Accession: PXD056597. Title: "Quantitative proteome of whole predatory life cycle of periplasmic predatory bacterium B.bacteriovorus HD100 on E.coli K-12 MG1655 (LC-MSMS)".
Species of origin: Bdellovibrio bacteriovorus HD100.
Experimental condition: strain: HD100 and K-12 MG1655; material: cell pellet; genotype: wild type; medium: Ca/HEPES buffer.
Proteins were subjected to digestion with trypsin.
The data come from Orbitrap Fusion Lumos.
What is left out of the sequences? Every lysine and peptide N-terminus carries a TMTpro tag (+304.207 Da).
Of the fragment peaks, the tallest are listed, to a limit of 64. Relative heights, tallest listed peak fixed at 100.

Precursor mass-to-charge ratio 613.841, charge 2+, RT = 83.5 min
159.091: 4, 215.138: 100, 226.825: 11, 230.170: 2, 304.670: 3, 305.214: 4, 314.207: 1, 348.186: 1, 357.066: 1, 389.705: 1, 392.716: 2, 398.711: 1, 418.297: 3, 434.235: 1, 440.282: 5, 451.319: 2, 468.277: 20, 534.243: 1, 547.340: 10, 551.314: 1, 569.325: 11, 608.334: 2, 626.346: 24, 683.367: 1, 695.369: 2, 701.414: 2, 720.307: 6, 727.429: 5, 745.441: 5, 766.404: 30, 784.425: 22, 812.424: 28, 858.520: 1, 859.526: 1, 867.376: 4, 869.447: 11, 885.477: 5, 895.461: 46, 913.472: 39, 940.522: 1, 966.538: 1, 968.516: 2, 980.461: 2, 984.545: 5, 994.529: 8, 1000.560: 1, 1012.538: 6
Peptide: YTGWTVPV (high, 99%)
Modified residues: only the fixed ones; Chemical formula: C53[13C]7H88N10[15N]2O15; Protein's organism: Bdellovibrio bacteriovorus
Labelled peaks: 215.138 y2, 314.207 y3, 468.277 b1, 569.325 b2, 626.346 b3, 812.424 b4, 913.472 b5, 1012.538 b6, 551.314 b2-H2O, 608.334 b3-H2O, 895.461 b5-H2O, 994.529 b6-H2O, 440.282 a1, 784.425 a4, 885.477 a5, 984.545 a6, 159.091 imm. W, 305.214 whole tag